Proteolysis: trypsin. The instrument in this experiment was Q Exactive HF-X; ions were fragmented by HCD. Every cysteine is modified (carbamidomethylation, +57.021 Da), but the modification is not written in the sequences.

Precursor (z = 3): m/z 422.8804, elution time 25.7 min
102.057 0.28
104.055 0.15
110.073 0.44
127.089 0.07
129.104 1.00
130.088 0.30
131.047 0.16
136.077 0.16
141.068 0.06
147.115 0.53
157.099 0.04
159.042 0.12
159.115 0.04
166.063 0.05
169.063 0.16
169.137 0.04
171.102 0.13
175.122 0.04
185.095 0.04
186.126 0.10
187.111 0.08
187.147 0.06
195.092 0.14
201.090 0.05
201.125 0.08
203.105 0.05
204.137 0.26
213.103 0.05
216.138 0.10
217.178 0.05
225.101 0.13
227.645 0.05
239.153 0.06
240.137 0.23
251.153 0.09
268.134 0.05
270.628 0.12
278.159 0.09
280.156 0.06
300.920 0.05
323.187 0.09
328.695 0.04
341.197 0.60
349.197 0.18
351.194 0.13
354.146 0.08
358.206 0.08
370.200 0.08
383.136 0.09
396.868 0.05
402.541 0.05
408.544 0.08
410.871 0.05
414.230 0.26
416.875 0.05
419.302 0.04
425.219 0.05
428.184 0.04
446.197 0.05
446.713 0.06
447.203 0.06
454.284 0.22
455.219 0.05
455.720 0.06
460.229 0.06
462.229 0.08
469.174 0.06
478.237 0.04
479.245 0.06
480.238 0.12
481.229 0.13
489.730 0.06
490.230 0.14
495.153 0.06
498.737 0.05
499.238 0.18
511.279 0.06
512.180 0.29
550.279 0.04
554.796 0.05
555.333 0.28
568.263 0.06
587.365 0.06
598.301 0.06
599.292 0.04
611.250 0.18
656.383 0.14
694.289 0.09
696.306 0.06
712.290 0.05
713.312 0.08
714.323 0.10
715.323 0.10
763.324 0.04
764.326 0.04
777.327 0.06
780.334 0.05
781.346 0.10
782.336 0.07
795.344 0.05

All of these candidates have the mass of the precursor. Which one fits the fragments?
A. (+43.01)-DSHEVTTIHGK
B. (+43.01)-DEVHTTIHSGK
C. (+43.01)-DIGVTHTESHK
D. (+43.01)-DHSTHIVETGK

Candidate A, (+43.01)-DSHEVTTIHGK.

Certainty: 0.90
Fragment annotation: imm. E = 102.057; imm. H = 110.073; y1-18 = 129.104; y1-17 = 130.088; a1 = 131.047; y1 = 147.115; b1 = 159.042; y3^2 = 171.102; y2-18 = 186.126; y2-17 = 187.111; y2 = 204.137; y4^2 = 227.645; y3-18 = 323.187; y6^2 = 328.695; y3 = 341.197; int. SHE = 354.146; y10^3 = 370.200; b3 = 383.136; precursor-18^3 = 416.875; y4 = 454.284; y9^2 = 511.279; b4 = 512.180; y10^2 = 554.796; y5 = 555.333; b5 = 611.250; y6 = 656.383; b6-18 = 694.289; b6 = 712.290; b7-18 = 795.344